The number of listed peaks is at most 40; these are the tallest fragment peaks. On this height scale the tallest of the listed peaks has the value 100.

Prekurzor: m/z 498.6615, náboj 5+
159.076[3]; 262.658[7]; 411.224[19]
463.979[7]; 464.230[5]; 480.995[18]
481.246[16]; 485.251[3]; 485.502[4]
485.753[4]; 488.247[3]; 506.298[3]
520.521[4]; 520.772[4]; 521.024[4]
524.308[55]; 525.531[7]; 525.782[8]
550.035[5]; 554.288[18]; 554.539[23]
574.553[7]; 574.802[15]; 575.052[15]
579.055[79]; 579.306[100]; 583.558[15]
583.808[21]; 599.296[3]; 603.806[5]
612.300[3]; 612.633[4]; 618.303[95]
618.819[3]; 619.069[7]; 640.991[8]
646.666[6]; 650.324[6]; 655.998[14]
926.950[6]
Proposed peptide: SAVDLPIHLHTHDTSGNGLLTYK (prob. 60%)
Measured neutral mass: 2488.271 Da
Fragment matches: {"b2": 159.076, "y4(2+)": 262.658, "y3": 411.224, "y4-H2O": 506.298, "y4": 524.308, "b17(3+)": 599.296, "b18(3+)": 618.303, "b19(3+)": 655.998, "b18(2+)": 926.950}

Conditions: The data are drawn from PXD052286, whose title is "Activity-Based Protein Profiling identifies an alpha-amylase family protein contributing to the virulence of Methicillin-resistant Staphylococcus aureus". Source organism: Staphylococcus aureus. Sample conditions: strain: USA300 JE2; material: cells; medium: tryptic soy agar with 100 mM MgCl2; time: 24 h growth; extract: streptavidin enrichment of probe-labelled proteins. Digestion: trypsin. Instrument = LTQ Orbitrap; fragmentation = CID.